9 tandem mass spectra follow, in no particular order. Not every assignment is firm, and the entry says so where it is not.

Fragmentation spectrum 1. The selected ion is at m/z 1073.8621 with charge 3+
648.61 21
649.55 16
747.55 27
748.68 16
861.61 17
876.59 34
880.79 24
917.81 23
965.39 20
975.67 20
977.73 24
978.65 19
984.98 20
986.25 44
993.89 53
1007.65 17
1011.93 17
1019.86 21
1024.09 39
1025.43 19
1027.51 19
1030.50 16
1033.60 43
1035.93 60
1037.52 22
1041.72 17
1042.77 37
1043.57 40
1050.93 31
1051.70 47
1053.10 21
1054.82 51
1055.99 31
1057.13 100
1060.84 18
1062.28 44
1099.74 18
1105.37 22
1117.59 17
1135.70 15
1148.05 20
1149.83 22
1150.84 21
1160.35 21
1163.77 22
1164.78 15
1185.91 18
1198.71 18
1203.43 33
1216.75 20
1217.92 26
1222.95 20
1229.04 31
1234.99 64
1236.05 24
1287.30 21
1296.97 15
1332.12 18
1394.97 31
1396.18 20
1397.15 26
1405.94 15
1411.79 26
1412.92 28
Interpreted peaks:
y(6) 648.61
y(7) 747.55
y(8) 876.59
y(9) 977.73
y(11) 1149.83
y(13) 1411.79
y(17)++ 993.89
y(19)++ 1099.74
y(21)++ 1185.91
b(11) 1135.70
b(12) 1234.99
b(18)++ 1035.93
b(25)++ 1394.97
b(12)-H2O 1216.75
y(7) 13C 748.68
b(12) 13C 1236.05
y(13) 13C 1412.92
Sequence: LTGSTVYQTALVDQW[Dioxidation]IDFATTEVDTSLGR (35%)

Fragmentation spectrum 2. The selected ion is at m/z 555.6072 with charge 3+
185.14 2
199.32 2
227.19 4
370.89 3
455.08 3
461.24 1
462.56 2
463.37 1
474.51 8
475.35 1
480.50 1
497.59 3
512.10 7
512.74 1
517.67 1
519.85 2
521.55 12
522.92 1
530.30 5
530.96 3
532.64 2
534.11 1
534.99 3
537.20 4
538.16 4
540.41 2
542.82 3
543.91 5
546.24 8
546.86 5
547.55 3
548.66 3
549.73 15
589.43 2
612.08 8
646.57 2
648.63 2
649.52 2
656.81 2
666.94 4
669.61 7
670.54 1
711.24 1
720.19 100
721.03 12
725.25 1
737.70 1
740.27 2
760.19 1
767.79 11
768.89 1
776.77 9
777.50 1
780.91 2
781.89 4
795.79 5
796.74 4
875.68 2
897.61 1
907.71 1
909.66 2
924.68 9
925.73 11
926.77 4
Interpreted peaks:
y(5)++ 370.89
y(8)++ 530.30
y(9)++ 612.08
y(10)++ 669.61
y(11)++ 720.19
y(12)++ 776.77
b(2) 227.19
b(8) 925.73
y(8)-H2O++ 521.55
a(2) 199.32
y(12)-H2O++ or y(12)-NH3++ 767.79
prec-H2O+++ 549.73
b(8) 13C 926.77
Sequence: ILTDYGFDW[Dioxidation]HPLR (75%)

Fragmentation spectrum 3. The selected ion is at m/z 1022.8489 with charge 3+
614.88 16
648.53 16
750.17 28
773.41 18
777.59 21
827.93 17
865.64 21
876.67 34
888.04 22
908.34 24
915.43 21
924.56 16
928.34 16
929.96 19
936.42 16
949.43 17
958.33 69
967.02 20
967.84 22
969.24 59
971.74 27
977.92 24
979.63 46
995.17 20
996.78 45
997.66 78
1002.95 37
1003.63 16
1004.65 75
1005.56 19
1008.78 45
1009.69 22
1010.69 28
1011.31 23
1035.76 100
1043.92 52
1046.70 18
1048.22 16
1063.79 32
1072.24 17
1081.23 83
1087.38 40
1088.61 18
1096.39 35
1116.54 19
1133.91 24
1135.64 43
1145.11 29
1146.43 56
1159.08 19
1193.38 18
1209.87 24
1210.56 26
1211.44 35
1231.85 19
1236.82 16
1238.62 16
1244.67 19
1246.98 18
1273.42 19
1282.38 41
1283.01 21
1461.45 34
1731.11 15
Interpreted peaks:
y(10) 1035.76
y(12) 1236.82
y(24)+++ 908.34
y(26)++ 1461.45
b(11) 1244.67
b(16)++ 915.43
b(17)+++ 648.53
b(19)++ 1043.92
b(20)++ 1087.38
b(23)++ 1238.62
b(24)++ 1282.38
Sequence: AALSWRWNASTEDVKINSGSSQSSLELK isolated at M+2 (60%); alternatively DTSSINFVAFEHSLATVLSGLVEGSDLEK isolated at M+1 (10%)
More than one sequence is compatible with the scan.

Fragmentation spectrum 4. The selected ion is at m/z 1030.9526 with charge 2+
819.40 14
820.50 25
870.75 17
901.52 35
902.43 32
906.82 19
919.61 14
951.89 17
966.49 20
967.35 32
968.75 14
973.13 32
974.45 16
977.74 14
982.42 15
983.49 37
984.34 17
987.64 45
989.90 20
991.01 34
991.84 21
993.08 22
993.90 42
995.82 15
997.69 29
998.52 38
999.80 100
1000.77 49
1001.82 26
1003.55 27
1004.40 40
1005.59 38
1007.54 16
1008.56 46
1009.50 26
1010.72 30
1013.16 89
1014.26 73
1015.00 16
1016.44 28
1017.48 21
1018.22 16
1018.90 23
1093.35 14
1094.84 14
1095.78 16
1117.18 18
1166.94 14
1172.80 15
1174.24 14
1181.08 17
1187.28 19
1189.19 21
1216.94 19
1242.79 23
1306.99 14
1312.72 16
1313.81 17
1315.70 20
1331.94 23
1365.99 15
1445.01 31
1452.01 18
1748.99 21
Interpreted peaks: -
Sequence: none found

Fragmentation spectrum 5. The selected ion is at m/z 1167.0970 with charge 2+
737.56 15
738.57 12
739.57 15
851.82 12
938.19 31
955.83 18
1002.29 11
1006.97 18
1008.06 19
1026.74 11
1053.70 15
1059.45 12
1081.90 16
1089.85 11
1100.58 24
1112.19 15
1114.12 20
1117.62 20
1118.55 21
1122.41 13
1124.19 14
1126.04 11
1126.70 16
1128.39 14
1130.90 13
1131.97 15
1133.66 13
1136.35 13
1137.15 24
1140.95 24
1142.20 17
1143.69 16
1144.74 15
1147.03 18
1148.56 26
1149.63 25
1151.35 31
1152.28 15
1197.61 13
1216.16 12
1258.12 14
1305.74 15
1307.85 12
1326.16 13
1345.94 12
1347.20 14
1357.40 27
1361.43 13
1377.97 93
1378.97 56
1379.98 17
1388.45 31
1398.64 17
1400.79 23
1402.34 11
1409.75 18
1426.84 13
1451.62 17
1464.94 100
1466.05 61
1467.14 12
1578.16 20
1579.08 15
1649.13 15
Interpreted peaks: -
Sequence: unassigned

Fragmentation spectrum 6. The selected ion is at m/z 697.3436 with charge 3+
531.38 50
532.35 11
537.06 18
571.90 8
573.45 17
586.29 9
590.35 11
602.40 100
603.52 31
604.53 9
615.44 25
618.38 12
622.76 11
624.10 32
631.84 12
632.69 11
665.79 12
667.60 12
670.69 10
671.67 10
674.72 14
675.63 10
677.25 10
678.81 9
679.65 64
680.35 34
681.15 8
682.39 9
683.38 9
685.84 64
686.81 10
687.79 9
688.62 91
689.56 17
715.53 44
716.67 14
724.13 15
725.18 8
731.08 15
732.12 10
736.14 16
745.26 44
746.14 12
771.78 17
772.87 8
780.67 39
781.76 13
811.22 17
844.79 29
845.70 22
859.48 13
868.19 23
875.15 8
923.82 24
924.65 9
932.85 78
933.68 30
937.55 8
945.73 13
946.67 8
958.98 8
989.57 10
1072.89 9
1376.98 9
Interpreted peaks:
y(4) 531.38
y(5) 602.40
y(6) 715.53
y(8) 945.73
y(13)++ 811.22
y(14)++ 868.19
y(15)++ 932.85
b(9)++ 573.45
b(10)++ 624.10
b(11)++ 688.62
b(12)++ 745.26
b(13)++ 780.67
b(11)-H2O++ 679.65
b(12)-H2O++ 736.14
y(4) 13C 532.35
y(5) 13C 603.52
y(6) 13C 716.67
y(8) 13C 946.67
Sequence: LLENGDRW[Dioxidation]ETEIAENLR (85%)
Protein: 4Fe-4S ferredoxin-type domain-containing protein (SELMODRAFT_422906, D8SJY1)

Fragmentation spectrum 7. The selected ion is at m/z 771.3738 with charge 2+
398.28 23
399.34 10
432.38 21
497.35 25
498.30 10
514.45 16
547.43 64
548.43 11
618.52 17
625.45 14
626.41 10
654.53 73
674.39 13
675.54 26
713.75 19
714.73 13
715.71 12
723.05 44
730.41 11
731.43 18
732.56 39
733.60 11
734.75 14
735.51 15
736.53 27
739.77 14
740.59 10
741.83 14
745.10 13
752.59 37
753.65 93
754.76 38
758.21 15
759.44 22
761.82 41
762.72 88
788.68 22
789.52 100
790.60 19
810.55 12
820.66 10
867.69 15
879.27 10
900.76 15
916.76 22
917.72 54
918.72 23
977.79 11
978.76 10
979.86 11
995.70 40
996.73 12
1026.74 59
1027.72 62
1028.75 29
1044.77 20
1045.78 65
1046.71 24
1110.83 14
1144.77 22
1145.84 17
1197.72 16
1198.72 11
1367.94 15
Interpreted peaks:
y(4) 432.38
y(5) 547.43
y(6) 618.52
y(7) 675.54
y(8) 732.56
y(9) 789.52
y(10) 917.72
y(11) 1045.78
y(12) 1144.77
y(13)++ 654.53
b(3) 398.28
b(4) 497.35
b(5) 625.45
b(6) 753.65
b(7) 810.55
b(8) 867.69
b(10) 995.70
b(11) 1110.83
b(12) 1197.72
b(14) 1367.94
b(6)-H2O 735.51
b(6)-NH3 736.53
prec-H2O++ 762.72
b(4) 13C 498.30
y(5) 13C 548.43
y(8) 13C 733.60
b(6) 13C 754.76
y(9) 13C 790.60
y(10) 13C 918.72
b(10) 13C 996.73
y(11) 13C 1046.71
y(12) 13C 1145.84
b(12) 13C 1198.72
Sequence: SFYVQQGGGAN[Deamidated]SVAR (98%)

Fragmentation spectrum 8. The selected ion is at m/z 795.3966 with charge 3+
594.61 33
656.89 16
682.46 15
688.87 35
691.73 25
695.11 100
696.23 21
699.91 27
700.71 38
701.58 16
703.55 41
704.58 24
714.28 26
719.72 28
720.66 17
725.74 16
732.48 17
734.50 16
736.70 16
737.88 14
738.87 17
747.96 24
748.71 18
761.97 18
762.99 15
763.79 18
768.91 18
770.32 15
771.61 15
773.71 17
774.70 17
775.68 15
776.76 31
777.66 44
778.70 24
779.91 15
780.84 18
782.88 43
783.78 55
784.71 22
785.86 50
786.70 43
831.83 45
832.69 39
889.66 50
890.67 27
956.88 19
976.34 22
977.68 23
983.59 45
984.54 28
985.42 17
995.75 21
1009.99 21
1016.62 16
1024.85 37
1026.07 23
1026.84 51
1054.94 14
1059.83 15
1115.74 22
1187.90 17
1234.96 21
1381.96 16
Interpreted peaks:
y(6) 703.55
y(8) 889.66
y(13)++ 695.11
b(14)++ 747.96
b(13)-H2O++ 682.46
b(16)-H2O++ 831.83
y(6) 13C 704.58
y(8) 13C 890.67
Sequence: YPYGVEQSATLDGLSVEQIDAK isolated at M+1 (35%)

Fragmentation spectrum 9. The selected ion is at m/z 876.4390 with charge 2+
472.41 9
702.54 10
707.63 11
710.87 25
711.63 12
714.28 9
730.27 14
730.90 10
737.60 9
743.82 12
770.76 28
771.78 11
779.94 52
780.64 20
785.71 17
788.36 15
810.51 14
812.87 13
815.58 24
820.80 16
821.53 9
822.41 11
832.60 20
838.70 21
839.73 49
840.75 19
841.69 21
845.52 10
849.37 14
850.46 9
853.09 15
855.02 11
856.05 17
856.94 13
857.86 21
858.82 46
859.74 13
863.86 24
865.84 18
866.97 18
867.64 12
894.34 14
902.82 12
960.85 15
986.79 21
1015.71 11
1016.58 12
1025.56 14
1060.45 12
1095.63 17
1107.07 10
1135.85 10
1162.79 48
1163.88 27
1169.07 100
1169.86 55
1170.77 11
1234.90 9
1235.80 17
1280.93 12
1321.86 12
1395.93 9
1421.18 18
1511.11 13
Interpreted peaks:
b(4) 472.41
prec-H2O++ 867.64
Sequence: KLDDSSEW[Dioxidation]IESLGIK (35%)

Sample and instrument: The origin of the sample is Selaginella moellendorffii. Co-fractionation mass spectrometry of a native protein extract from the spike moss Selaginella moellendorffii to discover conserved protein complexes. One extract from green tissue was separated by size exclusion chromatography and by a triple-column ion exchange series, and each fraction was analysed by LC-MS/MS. Proteins were digested with trypsin. Instrument | Orbitrap Fusion Lumos. Fragment masses are of low resolution, good to about 0.5 m/z.